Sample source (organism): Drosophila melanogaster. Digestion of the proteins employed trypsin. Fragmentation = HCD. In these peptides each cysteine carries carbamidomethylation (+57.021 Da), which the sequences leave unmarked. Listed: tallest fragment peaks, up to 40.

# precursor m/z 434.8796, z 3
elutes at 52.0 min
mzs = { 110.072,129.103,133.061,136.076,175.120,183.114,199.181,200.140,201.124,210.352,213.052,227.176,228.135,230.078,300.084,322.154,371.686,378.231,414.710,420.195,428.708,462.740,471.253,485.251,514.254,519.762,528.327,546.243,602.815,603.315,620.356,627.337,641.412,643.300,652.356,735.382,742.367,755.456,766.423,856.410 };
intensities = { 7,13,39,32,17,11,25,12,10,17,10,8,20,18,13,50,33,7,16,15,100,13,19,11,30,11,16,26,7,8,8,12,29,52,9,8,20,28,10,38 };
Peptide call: YRGHLDNISNN
Conf.: 99%
Mods: none; Formula: C54H83N19O19; Error: +4.4 ppm; Explained intensity: 51%; Neutral mass: 1301.617 Da; Specificity: one end was not made by the enzyme
Fragment ions:
imm(H)	110.072
y1	133.061
imm(Y)	136.076
IS-H2O internal	183.114
NI-CO internal	200.140
IS internal	201.124
NI internal	228.135
y2-NH3	230.078
b6++	371.686
b7-NH3++	420.195
b7++	428.708
b8++	485.251
b4	514.254
b9-H2O++	519.762
b5	627.337
b6	742.367
b7	856.410